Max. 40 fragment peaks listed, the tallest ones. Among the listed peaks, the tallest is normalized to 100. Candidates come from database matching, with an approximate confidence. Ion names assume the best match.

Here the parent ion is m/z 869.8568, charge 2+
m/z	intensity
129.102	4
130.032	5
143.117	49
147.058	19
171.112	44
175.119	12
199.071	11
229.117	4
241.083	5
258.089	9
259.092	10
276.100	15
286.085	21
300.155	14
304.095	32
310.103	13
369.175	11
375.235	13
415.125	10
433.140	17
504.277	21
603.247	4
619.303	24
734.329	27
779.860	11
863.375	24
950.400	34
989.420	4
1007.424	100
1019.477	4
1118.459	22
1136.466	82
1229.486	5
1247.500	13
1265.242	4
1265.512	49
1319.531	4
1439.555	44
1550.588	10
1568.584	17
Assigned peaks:
mz,ion
175.119,y1 +R
375.235,y3 +SL
504.277,y4 +E
619.303,y5 +D
734.329,y6 +D
863.375,y7 +E
950.400,y8 +S
1007.424,y9 +G
1136.466,y10 +E
1265.512,y11 +E
1439.555,y12 +C[+71.0371]
171.112,b2 +AV
300.155,b3 +E
603.247,b5 +C[+71.0371]E
989.420,y9-H2O
1118.459,y10-H2O
1247.500,y11-H2O
1550.588,y13-H2O
143.117,a2
229.117,int(VE)
241.083,int(EE-H2O)
259.092,int(EE)
276.100,int(EC[+71.0371]-CO)
286.085,int(EC[+71.0371]-H2O)
304.095,int(EC[+71.0371])
415.125,int(EC[+71.0371]E-H2O)
433.140,int(EC[+71.0371]E)
Putative peptide: AVEC[+71.0371]EEGSEDDESLR
How sure: strong
Chemical formula: C67H107N19O33S | Calculated mass: 1737.6999 Da | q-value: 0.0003 | From protein: Cleavage and polyadenylation specificity factor subunit 3 (Cpsf3, Q9QXK7) | Taxon: Mus musculus | Observed mass: 1737.699 Da | Order not shown by the fragments: A1-V2, S13-L14

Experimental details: The material is from Mus musculus. Conditions of this sample: strain: Pkd1 flox/flox; Pax8rtTA; TetOCre; material: primary kidney cell culture; extract: anti-Anks3 immunoprecipitate, 75 kDa gel band. The sample was digested using trypsin. These spectra were measured on Q Exactive Plus.